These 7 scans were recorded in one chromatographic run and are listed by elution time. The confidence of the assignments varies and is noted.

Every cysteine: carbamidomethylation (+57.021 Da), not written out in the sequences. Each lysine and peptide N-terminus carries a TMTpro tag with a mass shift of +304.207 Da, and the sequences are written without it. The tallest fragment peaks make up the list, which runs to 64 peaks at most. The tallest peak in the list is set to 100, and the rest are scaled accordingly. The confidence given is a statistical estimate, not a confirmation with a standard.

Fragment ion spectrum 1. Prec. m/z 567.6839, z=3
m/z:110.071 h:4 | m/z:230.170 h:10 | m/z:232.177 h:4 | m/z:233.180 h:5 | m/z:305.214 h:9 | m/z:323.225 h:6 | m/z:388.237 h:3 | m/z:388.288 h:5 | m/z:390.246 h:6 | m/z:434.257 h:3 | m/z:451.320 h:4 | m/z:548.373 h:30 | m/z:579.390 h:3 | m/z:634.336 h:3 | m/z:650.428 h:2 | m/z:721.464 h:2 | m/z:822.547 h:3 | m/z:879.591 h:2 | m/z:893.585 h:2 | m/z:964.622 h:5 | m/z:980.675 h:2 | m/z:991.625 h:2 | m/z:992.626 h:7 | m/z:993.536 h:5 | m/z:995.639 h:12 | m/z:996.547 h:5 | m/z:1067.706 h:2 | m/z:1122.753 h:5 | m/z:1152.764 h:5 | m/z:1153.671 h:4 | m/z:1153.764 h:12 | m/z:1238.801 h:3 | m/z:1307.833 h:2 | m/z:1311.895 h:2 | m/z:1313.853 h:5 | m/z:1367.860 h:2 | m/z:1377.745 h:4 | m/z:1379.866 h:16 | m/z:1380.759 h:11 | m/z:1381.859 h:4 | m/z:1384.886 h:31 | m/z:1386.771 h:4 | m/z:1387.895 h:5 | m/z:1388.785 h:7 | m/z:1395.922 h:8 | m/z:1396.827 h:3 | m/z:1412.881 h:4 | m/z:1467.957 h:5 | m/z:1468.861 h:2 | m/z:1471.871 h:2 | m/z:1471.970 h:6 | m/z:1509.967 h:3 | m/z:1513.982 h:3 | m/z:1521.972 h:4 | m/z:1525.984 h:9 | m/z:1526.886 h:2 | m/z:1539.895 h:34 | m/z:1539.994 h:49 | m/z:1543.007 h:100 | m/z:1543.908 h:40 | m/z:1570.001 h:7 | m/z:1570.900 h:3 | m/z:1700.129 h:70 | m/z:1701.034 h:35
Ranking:
1) EAESKPK (high, 90%)
Cleavages seen: 5 of 6
Precursor neutral mass: 1700.030 Da
Fragment assignments: whole tag at 305.214; b1 at 434.257; y1 at 451.320; y2 at 548.373; b3 at 634.336; y3 at 980.675; y4 at 1067.706; b5 at 1153.671; precursor at 1701.034

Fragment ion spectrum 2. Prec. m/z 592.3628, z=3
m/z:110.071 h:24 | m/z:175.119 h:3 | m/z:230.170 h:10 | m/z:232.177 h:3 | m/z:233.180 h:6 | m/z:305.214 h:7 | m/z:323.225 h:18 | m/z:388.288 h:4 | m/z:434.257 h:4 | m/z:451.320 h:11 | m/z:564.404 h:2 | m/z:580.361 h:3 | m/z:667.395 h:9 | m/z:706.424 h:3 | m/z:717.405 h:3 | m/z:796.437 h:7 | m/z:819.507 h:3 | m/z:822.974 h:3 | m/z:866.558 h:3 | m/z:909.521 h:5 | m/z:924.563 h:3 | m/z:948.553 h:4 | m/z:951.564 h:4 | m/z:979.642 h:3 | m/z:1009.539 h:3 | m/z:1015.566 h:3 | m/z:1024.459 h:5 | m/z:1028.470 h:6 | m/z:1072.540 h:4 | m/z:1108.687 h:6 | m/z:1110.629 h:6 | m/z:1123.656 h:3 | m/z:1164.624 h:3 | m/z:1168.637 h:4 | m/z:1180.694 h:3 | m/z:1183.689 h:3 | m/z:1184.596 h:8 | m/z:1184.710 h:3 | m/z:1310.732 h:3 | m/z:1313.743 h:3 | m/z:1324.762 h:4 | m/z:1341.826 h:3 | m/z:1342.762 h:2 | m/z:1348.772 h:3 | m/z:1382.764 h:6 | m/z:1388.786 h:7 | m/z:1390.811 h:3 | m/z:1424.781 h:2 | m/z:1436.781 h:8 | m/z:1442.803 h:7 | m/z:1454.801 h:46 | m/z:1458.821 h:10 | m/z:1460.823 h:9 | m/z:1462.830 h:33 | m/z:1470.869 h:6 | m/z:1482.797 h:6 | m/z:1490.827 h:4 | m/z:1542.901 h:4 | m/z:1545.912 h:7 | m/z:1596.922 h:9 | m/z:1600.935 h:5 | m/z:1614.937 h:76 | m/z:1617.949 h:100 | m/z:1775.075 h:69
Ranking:
1) EKIESEK (moderate, 80%)
2) EKLESEK (very low, 10%)
The sequence fits with Ile and with Leu.
Precursor neutral mass: 1774.067 Da
Fragment assignments (top candidate): whole tag at 305.214; b1 at 434.257; y1 at 451.320; y2 at 580.361; y3 at 667.395; y4 at 796.437; b2 at 866.558; y5 at 909.521; b3 at 979.642; b4 at 1108.687; b6 at 1324.762; y6 at 1341.826; precursor at 1775.075

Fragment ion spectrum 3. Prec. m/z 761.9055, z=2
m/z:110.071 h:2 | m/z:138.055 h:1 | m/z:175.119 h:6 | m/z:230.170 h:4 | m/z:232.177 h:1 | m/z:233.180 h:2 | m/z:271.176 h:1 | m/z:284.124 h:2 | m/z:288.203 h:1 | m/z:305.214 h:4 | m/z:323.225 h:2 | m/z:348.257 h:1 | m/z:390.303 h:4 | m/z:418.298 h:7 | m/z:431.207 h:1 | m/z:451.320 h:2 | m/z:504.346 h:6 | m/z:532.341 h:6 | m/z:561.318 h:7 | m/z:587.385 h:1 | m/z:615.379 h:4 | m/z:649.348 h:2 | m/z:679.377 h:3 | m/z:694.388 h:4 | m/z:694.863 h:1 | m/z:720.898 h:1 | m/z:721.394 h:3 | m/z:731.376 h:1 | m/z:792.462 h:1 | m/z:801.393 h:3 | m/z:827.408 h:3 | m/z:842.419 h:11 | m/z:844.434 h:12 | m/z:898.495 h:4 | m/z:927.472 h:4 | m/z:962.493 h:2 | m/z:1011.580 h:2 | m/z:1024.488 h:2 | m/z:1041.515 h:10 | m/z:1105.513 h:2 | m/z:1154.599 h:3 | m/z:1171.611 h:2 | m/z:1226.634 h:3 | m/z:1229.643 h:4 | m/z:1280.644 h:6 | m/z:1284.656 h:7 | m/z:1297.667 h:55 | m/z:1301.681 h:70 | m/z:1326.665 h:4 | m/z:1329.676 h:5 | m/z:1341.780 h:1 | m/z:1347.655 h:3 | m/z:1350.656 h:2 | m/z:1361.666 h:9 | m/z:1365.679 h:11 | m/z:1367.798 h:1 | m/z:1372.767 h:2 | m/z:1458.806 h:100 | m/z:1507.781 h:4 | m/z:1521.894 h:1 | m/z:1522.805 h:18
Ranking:
1) LNM(ox)PGELCIR (high, 90%)
Cleavages seen: 6 of 9
Precursor neutral mass: 1521.796 Da
Fragment assignments: y1 at 175.119; y2-NH3 at 271.176; y2 at 288.203; whole tag at 305.214; a1 at 390.303; b1 at 418.298; y3-NH3 at 431.207; a2 at 504.346; b2 at 532.341; y4 at 561.318; b3-CH4SO at 615.379; b3 at 679.377; y7-NH3 at 827.408; y7 at 844.434; b6-CH4SO at 898.495; y8-CH4SO at 927.472; b6 at 962.493; b7-CH4SO at 1011.580; y9-CH4SO at 1041.515; y9 at 1105.513; b8-CH4SO at 1171.611; precursor at 1522.805

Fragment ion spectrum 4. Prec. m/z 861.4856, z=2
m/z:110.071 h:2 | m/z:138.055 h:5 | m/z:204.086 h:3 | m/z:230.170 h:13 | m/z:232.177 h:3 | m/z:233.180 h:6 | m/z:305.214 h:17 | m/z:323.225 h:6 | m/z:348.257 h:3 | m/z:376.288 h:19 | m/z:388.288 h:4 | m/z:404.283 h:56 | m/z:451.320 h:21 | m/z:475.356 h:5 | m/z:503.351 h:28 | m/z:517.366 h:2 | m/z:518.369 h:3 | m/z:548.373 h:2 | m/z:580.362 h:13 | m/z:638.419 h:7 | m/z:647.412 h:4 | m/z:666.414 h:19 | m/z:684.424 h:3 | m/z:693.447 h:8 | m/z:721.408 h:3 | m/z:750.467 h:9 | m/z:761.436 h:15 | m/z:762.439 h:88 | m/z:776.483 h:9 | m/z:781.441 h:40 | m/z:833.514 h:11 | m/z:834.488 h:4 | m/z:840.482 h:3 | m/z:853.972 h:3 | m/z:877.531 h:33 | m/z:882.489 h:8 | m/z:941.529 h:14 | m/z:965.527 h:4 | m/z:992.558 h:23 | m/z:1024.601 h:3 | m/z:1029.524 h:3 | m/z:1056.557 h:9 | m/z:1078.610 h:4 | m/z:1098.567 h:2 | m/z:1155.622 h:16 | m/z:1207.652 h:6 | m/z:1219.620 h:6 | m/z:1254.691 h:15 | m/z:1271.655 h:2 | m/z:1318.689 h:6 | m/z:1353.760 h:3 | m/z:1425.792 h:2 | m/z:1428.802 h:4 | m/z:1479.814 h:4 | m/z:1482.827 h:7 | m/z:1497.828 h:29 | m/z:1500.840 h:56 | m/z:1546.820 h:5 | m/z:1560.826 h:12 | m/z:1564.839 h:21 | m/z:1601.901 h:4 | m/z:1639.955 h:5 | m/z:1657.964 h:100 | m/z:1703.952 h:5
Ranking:
1) VVYDTM(ox)IEK (very high, 99%)
Cleavages seen: 8 of 8
Precursor neutral mass: 1720.957 Da
Fragment assignments: whole tag at 305.214; a1 at 376.288; b1 at 404.283; y1 at 451.320; a2 at 475.356; b2 at 503.351; y2 at 580.362; a3 at 638.419; b3 at 666.414; y3 at 693.447; y4-CH4SO at 776.483; b4 at 781.441; y4 at 840.482; y5-CH4SO at 877.531; b5 at 882.489; y5 at 941.529; b6-CH4SO at 965.527; y6-CH4SO at 992.558; b6 at 1029.524; y6 at 1056.557; b7-CH4SO at 1078.610; y7-CH4SO at 1155.622; b8-CH4SO at 1207.652; y7 at 1219.620; y8-CH4SO at 1254.691; b8 at 1271.655; y8 at 1318.689

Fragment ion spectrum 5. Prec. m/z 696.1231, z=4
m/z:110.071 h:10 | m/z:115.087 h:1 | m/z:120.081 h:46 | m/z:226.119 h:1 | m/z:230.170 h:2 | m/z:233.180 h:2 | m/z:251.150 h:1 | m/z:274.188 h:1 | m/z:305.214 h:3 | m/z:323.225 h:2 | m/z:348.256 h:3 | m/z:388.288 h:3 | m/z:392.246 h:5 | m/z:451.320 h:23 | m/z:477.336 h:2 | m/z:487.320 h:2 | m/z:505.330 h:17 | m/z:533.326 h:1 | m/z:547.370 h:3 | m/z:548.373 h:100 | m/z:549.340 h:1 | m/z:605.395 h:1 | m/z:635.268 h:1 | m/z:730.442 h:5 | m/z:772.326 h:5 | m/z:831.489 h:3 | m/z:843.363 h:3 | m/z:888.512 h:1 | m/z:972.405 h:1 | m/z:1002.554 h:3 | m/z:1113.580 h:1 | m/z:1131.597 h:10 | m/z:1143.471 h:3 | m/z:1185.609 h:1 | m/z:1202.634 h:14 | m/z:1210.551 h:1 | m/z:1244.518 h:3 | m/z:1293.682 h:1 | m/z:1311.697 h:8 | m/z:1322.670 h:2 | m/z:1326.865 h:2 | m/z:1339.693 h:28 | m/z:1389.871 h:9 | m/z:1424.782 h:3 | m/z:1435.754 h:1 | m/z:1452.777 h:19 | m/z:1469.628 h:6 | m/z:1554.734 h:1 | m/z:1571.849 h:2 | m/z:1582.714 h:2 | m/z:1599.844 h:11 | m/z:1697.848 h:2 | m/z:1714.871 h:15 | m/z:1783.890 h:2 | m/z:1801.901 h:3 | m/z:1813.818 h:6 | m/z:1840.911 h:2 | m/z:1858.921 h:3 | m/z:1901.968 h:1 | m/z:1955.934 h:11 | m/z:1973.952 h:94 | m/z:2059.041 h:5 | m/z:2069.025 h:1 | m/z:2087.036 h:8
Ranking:
1) SLPQTGNEAHLFDSGDIFPK (very high, 99%)
Cleavages seen: 18 of 19
Precursor neutral mass: 2780.463 Da
Fragment assignments: immonium H at 110.071; immonium F at 120.081; int. PQ at 226.119; int. HL at 251.150; whole tag at 305.214; b1 at 392.246; y1 at 451.320; a2 at 477.336; b2-H2O at 487.320; b2 at 505.330; y2 at 548.373; b4 at 730.442; b5 at 831.489; b6 at 888.512; b7 at 1002.554; b8-H2O at 1113.580; b8 at 1131.597; b9-NH3 at 1185.609; b9 at 1202.634; y9-H2O at 1311.697; b10-NH3 at 1322.670; b10 at 1339.693; y10-H2O at 1424.782; b11-NH3 at 1435.754; b11 at 1452.777; a12 at 1571.849; b12 at 1599.844; b13-NH3 at 1697.848; b13 at 1714.871; b14-H2O at 1783.890; b14 at 1801.901; b15-H2O at 1840.911; b15 at 1858.921; b16-H2O at 1955.934; b16 at 1973.952; a17 at 2059.041; b17-H2O at 2069.025; b17 at 2087.036

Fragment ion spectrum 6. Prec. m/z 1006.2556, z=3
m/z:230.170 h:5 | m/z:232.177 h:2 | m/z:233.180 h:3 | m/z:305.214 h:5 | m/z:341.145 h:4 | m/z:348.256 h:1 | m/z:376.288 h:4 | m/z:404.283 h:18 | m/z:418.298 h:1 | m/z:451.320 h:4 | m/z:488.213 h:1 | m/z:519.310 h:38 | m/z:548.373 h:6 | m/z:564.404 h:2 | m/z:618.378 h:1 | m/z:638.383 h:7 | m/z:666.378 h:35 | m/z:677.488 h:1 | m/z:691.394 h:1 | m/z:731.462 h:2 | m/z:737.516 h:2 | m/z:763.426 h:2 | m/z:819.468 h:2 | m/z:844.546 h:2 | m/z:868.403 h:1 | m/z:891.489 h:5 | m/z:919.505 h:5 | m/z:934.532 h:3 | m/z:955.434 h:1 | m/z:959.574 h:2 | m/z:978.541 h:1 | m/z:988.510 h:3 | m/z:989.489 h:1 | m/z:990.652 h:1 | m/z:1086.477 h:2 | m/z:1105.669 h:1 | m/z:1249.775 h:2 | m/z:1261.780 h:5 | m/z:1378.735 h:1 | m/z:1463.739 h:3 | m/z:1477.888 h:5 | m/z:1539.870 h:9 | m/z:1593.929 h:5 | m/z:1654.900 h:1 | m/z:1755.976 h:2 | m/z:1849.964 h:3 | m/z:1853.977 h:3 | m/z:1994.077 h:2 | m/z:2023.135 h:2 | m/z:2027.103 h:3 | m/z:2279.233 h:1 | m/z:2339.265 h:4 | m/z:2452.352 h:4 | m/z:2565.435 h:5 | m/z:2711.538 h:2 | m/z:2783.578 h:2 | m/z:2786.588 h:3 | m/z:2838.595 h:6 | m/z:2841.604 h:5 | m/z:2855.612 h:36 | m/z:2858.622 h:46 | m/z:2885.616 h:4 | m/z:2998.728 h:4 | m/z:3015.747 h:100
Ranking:
1) KQEAAILDYDRDIAEIIK (high, 90%)
Cleavages seen: 11 of 17
Precursor neutral mass: 3015.745 Da
Fragment assignments: whole tag at 305.214; y1 at 451.320; y2 at 564.404; y3 at 677.488; b1 at 737.516; y6 at 990.652; y7 at 1105.669; b6 at 1249.775; y8 at 1261.780; b8 at 1477.888; y10 at 1539.870; y11 at 1654.900; b10 at 1755.976; y15 at 2023.135; b12 at 2027.103

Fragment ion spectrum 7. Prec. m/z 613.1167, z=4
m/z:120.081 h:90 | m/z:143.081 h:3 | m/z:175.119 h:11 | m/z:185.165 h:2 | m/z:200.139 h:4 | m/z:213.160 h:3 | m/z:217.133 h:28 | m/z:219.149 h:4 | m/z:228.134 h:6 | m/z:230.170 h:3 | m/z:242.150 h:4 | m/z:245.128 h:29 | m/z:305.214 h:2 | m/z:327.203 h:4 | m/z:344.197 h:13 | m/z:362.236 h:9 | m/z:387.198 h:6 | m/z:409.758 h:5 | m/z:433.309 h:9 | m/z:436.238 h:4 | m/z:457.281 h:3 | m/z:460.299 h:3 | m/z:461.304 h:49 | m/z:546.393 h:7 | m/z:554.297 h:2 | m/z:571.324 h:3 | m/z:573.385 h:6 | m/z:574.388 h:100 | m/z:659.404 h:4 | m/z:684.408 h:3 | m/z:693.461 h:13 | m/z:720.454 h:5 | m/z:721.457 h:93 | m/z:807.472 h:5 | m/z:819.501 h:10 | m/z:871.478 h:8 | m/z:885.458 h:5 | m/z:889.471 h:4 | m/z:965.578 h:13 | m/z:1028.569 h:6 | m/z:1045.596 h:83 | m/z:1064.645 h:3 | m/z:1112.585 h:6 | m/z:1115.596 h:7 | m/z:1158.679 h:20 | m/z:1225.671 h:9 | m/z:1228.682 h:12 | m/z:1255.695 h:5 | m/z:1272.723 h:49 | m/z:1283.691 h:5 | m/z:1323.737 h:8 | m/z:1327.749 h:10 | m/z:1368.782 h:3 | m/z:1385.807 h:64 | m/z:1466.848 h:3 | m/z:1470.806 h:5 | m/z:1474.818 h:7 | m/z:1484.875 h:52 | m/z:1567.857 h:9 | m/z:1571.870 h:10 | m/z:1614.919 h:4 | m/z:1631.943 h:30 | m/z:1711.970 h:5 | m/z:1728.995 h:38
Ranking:
1) GVLFPFVLNLPEKPDR (very high, 99%)
Cleavages seen: 13 of 15
Precursor neutral mass: 2448.438 Da
Fragment assignments: immonium F at 120.081; y1 at 175.119; int. VL-CO at 185.165; int. LN-CO at 200.139; int. VL at 213.160; int. FP-CO at 217.133; int. LN at 228.134; int. FP at 245.128; whole tag at 305.214; int. VLN at 327.203; int. PFV at 344.197; b1 at 362.236; y3 at 387.198; a2 at 433.309; int. VLFP at 457.281; b2 at 461.304; a3 at 546.393; int. PFVLN at 571.324; b3 at 574.388; int. PEK at 659.404; y9-H2O++ at 684.408; a4 at 693.461; b4 at 721.457; y11-H2O++ at 807.472; y4 at 819.501; b6 at 965.578; y6-NH3 at 1028.569; y6 at 1045.596; b7 at 1064.645; y7 at 1158.679; y8-NH3 at 1255.695; y8 at 1272.723; y9-NH3 at 1368.782; y9 at 1385.807; y10 at 1484.875; y11-NH3 at 1614.919; y11 at 1631.943; y12-NH3 at 1711.970; y12 at 1728.995

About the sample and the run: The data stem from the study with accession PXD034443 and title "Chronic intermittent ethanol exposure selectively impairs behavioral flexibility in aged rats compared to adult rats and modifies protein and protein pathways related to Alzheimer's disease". Sample organism: Rattus norvegicus. Recorded for this sample: material: hippocampus; time: aged (70 weeks old at start); tmt mix: ethanol gavage and water gavage rats; fraction: 2. The digest was prepared with trypsin. MS used: Q Exactive HF.